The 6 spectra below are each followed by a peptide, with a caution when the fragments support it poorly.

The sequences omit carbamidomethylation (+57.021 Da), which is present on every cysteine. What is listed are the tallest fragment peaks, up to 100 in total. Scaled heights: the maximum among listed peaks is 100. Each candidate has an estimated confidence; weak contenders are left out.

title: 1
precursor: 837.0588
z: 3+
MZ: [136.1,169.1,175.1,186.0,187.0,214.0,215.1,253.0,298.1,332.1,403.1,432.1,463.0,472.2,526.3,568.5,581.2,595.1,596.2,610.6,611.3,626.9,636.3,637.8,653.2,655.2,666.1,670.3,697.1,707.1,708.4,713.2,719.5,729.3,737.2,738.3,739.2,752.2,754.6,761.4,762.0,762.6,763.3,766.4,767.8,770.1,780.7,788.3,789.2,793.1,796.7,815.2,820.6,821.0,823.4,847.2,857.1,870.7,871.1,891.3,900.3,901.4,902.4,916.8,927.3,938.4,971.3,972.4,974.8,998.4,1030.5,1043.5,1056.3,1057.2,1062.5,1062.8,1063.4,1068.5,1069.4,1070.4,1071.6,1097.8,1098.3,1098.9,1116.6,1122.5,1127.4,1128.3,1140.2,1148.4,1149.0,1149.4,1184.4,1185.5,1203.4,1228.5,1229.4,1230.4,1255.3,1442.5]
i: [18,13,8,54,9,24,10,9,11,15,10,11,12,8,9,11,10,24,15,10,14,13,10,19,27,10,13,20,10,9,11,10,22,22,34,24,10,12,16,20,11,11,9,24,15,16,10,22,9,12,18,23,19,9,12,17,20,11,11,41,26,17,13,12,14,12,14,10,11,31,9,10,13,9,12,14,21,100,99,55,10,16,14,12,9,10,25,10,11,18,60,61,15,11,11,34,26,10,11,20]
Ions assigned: none made
What it could be: unassigned

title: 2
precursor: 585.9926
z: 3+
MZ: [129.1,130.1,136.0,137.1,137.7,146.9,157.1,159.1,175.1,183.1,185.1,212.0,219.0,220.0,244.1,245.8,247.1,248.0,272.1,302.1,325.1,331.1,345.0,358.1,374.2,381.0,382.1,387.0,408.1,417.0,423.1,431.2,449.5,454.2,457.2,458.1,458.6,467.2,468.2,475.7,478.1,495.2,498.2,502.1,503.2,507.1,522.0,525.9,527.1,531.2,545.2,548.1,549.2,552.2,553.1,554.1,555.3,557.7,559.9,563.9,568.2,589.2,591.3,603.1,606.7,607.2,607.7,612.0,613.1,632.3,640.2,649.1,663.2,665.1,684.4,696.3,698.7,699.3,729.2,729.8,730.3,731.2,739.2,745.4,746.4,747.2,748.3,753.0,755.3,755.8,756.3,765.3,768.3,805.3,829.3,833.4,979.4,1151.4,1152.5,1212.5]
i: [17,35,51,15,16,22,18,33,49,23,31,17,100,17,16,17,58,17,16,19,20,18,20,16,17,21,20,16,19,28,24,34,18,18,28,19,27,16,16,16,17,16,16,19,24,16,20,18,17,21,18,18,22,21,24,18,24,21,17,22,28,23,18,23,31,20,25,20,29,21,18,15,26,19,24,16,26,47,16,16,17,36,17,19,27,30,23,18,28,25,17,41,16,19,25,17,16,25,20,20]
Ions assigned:
531.2  y(5)+
632.3  y(6)+ +T
745.4  y(7)+ +I
417.0  y(8)++ +S
1212.5  y(12)+
606.7  y(12)++
247.1  b(2)+ +FV
431.2  b(4)+ +IA
129.1  y(1)-H2O+
130.1  y(1)-NH3+
219.0  a(2)+
699.3  b(14)++ or y(14)++
755.8  b(15)++ or y(15)++
805.3  y(16)++ or b(16)++
What it could be:
1. FVIAIGGEHSITN(deam)GIVK: fairly high, 90%

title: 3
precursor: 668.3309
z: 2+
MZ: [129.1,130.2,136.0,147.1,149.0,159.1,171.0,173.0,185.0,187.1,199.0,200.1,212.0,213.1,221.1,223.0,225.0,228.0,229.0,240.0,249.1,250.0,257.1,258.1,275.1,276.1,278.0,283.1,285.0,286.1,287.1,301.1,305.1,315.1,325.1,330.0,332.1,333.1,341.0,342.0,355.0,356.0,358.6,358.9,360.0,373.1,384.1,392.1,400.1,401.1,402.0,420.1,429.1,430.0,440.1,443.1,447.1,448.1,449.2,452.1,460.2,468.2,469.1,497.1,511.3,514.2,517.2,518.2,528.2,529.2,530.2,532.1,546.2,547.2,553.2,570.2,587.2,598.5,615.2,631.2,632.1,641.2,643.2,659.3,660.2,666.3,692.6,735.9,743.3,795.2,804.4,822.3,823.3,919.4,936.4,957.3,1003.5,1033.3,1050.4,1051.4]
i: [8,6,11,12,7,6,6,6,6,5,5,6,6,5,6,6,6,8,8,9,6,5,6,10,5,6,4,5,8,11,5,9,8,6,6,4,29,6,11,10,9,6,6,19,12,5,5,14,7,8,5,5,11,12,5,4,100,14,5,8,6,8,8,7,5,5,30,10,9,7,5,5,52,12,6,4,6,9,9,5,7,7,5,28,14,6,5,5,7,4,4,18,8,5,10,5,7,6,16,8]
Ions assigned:
147.1  y(1)+ +K
275.1  y(2)+ +Q
332.1  y(3)+ +G
447.1  y(4)+ +N(deam)
546.2  y(5)+ +V
822.3  y(7)+ +YL
936.4  y(8)+ +N
1050.4  y(9)+ +N
173.0  b(2)+ +DG
286.1  b(3)+ +I
400.1  b(4)+ +N
514.2  b(5)+ +N
257.1  y(2)-H2O+
315.1  y(3)-NH3+
429.1  y(4)-H2O+
430.0  y(4)-NH3+
528.2  y(5)-H2O+
919.4  y(8)-NH3+
497.1  b(5)-NH3+
258.1  a(3)+ or y(2)-NH3+
136.0  Y immonium
448.1  y(4)+ isotope
547.2  y(5)+ isotope
823.3  y(7)+ isotope
1051.4  y(9)+ isotope
What it could be:
1. DGINNYLVN(deam)GQK: high, 98%

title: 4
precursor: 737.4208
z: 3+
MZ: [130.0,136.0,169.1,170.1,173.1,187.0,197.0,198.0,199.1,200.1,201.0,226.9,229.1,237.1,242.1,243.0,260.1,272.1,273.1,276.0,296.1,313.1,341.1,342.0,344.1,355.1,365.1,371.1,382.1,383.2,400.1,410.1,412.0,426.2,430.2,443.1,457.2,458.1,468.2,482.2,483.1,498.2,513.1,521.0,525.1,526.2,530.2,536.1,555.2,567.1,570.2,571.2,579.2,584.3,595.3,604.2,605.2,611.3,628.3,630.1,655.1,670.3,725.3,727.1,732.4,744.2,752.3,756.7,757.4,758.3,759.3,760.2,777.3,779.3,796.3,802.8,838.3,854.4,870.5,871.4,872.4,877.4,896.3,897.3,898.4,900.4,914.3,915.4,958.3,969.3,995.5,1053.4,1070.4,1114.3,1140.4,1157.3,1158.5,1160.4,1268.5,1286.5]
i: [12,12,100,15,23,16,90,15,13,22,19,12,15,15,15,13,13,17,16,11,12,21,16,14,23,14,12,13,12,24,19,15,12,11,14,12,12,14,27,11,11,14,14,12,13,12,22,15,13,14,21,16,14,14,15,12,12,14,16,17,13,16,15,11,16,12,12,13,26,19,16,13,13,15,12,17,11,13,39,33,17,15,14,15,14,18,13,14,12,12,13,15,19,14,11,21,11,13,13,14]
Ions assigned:
260.1  y(2)+ +LK
430.2  y(4)+ +GI
628.3  y(6)+ +VV
757.4  y(7)+ +E
870.5  y(8)+ +L
344.1  b(4)+
457.2  b(5)+ +L
570.2  b(6)+ +L
900.4  b(9)+ +KDS
130.0  y(1)-NH3+
242.1  y(2)-H2O+
670.3  b(13)++ or a(7)+
What it could be:
1. SGQALLKDSPENVLEVVGILK at M+1: high, 99%

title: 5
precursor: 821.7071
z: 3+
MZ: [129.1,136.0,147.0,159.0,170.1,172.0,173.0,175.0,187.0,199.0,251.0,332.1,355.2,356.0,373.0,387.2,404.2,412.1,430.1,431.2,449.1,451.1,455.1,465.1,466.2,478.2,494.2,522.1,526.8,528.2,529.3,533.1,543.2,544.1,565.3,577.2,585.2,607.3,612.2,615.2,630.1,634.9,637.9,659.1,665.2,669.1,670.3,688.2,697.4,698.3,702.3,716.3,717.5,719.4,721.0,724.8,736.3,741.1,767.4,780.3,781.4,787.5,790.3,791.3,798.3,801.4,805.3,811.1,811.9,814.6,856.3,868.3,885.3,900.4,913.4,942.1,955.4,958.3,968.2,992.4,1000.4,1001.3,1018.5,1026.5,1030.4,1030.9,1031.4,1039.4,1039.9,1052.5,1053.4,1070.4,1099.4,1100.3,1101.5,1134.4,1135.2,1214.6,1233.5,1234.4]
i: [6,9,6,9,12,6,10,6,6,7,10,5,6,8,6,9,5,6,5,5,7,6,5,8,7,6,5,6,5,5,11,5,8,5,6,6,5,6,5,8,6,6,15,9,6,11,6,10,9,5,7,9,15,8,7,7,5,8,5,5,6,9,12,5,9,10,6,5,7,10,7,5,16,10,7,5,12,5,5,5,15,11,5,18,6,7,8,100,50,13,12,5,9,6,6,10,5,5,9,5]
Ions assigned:
147.0  y(1)+ +K
669.1  y(5)+
798.3  y(6)+ +E
885.3  y(7)+ +S
1000.4  y(8)+ +N(deam)
1099.4  y(9)+ +V
665.2  y(11)++ +VM
465.1  b(3)+ +DYW
1134.4  b(9)+
1233.5  b(10)+ +V
790.3  b(13)++ +MVN(deam)
780.3  y(6)-H2O+
868.3  y(7)-NH3+
955.4  y(16)-H2O++
251.0  a(2)+
136.0  Y immonium
159.0  W immonium
670.3  y(5)+ isotope
1001.3  y(8)+ isotope
1100.3  y(9)+ isotope
1135.2  b(9)+ isotope
1234.4  b(10)+ isotope
What it could be:
1. DYWADKPEEVMVN(deam)SEFFDLK: high, 98%

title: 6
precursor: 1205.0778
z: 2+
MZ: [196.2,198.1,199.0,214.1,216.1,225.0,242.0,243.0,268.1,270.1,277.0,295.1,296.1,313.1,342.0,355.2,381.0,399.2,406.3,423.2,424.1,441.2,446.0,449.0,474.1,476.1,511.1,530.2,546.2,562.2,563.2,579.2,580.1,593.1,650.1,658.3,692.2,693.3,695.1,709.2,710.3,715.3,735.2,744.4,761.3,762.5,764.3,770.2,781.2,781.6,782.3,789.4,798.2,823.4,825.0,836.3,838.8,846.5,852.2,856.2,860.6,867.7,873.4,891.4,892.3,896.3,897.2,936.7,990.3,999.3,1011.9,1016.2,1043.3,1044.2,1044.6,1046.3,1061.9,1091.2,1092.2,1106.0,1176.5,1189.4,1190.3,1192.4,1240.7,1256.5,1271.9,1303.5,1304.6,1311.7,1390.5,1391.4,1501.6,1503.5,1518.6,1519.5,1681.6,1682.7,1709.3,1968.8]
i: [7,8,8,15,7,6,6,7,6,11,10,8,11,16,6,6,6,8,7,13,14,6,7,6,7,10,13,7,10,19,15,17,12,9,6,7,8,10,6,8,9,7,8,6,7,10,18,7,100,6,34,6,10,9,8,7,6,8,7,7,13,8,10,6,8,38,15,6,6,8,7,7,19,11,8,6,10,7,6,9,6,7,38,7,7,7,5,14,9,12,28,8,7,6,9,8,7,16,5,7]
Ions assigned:
580.1  y(4)+
695.1  y(5)+ +N(deam)
896.3  y(7)+ +NS
1043.3  y(8)+ +F
1190.3  y(9)+ +F
1303.5  y(10)+ +L
1390.5  y(11)+ +S
1518.6  y(12)+ +Q
1681.6  y(13)+ +Y
1968.8  y(16)+ +SSL
242.0  b(2)+ +QI
313.1  b(3)+ +A
441.2  b(4)+ +Q
891.4  b(8)+
449.0  y(3)-NH3+
562.2  y(4)-H2O+
764.3  y(6)-H2O+
1501.6  y(12)-NH3+
225.0  b(2)-NH3+
295.1  b(3)-H2O+
296.1  b(3)-NH3+
423.2  b(4)-H2O+
424.1  b(4)-NH3+
511.1  b(5)-NH3+
710.3  b(7)-H2O+
873.4  b(8)-H2O+
214.1  a(2)+
897.2  y(7)+ isotope
1044.2  y(8)+ isotope
1304.6  y(10)+ isotope
1391.4  y(11)+ isotope
1519.5  y(12)+ isotope
What it could be:
1. QIAQSSLYQSLFFNSN(deam)NQYR: medium, 80%
2. QIAQSSLYQSLFFN(deam)SNNQYR: very low, 15%
The site of the modification is ambiguous.

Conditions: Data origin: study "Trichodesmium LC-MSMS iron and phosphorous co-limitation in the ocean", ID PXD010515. The origin of the sample is Trichodesmium erythraeum IMS101. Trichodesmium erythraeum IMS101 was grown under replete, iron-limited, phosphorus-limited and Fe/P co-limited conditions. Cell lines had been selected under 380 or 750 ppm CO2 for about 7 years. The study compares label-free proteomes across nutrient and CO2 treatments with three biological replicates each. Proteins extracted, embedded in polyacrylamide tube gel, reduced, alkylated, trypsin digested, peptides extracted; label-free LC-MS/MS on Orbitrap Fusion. The sample: strain: IMS101. Proteins were proteolysed with trypsin. Run on Orbitrap Fusion. Fragment masses are of low resolution, good to about 0.5 m/z.